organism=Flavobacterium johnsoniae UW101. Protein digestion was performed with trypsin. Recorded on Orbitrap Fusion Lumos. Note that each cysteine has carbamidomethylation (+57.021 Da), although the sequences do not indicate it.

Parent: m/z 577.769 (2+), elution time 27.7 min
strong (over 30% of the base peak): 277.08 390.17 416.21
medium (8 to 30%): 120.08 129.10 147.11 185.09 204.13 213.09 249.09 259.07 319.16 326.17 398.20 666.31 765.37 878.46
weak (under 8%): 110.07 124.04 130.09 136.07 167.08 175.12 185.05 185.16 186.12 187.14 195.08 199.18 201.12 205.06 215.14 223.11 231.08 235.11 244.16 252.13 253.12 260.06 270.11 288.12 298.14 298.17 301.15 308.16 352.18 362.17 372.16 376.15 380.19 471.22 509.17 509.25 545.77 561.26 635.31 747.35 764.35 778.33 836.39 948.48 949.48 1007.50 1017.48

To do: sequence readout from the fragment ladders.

The precursor appears at m/z 577.769 with charge 2+; its neutral mass is 1153.523 Da.

y ions read from the C-terminal end; the starting point is water plus a proton (19.018):
y1 147.11: +128.09 = K
y2 204.13: +57.02 = G
y3 319.16: +115.03 = maybe D
y4 416.21: +97.05 = P
y6 666.31: +250.10 = a gap (could be S + Y, in either order)
y7 765.37: +99.06 = V
y8 878.46: +113.09 = L/I
y9 1007.50: +129.04 = E
From the end of the y ladder to the whole peptide (MH+): 147.03 = M(+15.99)

Stepping through the b ions from the N-terminus, beginning from a proton (1.007):
b2 277.08: +276.07 = a gap (could be E + M(+15.99), in either order)
b3 390.17: +113.09 = L/I

What the steps support is M(ox)ELV[250.10]P[115.03]GK; they leave the rest open. L is written for L/I.

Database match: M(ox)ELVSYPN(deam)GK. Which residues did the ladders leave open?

250.10 = SY (calculated 250.095)
115.03 = N(deam) (calculated 115.027)
Peptide mass: 1153.533 Da (calculated).

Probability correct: 0.99
Identified fragments:
416.21,y4+
390.17,b3+
277.08,b2+
765.37,y7+
204.13,y2+
666.31,y6+
398.20,y4-H2O+
249.09,a2+
878.46,y8+
129.10,y1-H2O+
259.07,b2-H2O+
319.16,y3+
326.17,b3-CH4SO+
213.09,b2-CH4SO+
147.11,y1+
136.07,Imm-Y
270.11,internal-PN(deam)G
372.16,b3-H2O+
130.09,y1-NH3+
545.77,parent-CH4SO++
301.15,y3-H2O+
1007.50,y9+
186.12,y2-H2O+
376.15,internal-YPN(deam)
471.22,b4-H2O+
362.17,a3+